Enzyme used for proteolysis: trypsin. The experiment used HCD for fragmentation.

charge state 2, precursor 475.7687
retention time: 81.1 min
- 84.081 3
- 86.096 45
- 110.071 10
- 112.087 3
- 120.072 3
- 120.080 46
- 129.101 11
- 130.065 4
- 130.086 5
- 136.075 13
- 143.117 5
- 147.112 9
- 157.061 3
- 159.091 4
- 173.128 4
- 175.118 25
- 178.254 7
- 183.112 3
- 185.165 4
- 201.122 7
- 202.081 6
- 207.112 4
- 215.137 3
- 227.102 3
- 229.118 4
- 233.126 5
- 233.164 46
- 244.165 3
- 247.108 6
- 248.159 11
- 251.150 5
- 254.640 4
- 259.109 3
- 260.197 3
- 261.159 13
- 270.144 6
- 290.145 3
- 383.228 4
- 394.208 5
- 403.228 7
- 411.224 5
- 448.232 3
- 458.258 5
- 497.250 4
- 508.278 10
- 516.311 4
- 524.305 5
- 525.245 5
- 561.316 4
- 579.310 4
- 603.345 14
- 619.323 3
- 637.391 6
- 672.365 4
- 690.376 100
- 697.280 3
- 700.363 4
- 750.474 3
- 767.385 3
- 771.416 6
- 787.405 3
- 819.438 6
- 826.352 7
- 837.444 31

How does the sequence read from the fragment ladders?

Precursor: m/z 475.7687; charge: 2+; neutral mass: 949.523 Da.

Here is the y series, read from the C-terminus and starting from water plus a proton (19.018):
y1 175.118: +156.100 = R
y2 290.145: +115.027 = D
y3 403.228: +113.083 = L/I
y4 516.311: +113.083 = L/I
y5 603.345: +87.034 = S
y6 690.376: +87.031 = S
y7 837.444: +147.068 = F
From the final y ion to the full peptide (MH+): 113.09 = L/I

Matched to IFSSIIDR, 949.523 Da calc. These steps cannot tell L from I.

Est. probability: 99%
Annotated peaks: 175.118 y1; 290.145 y2; 403.228 y3; 516.311 y4; 603.345 y5; 690.376 y6; 837.444 y7; 261.159 b2; 672.365 y6-H2O; 819.438 y7-H2O; 233.164 a2; 173.128 internal-SI-CO; 183.112 internal-SI-H2O; 201.122 internal-SI; 229.118 internal-ID; 86.096 immonium L/I; 112.087 immonium R-NH3; 120.080 immonium F